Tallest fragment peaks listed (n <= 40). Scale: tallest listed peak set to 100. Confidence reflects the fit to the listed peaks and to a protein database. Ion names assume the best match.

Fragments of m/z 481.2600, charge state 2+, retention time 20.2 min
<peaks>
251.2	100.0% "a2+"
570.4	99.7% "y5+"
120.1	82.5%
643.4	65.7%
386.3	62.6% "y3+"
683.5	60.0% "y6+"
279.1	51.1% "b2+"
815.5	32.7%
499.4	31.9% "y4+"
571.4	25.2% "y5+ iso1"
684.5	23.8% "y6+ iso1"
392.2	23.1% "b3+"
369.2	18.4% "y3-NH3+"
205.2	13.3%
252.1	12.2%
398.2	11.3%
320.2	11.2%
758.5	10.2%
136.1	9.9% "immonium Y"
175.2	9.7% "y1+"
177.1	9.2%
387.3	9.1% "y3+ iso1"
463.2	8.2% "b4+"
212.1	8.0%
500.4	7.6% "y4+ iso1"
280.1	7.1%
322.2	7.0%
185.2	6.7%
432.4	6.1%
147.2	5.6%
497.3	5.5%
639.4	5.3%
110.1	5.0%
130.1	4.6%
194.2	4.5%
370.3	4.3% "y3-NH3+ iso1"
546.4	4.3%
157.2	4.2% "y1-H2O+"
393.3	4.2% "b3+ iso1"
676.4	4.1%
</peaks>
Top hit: DYLAIPNR
Assignment confidence: 99%
Modified residues: none | Formula: C43H68N12O13 | Calculated mass: 960.5029 Da | Intensity explained: 63% | Protein: Glutamate dehydrogenase (Nmar_1312, A9A2G9) | Residues: 30-37 | Residues whose order the peaks leave open: D1-Y2, P6-N7

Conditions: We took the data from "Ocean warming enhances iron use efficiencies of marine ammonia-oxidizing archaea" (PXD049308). organism=Nitrosopumilus maritimus SCM1. Experimental condition: strain: SCM1; material: whole cells; medium: trace metal clean medium with 1 mM ammonia. For digestion, trypsin was used. What were the spectra measured on? Orbitrap Fusion. Fragment tolerance: 0.5 m/z.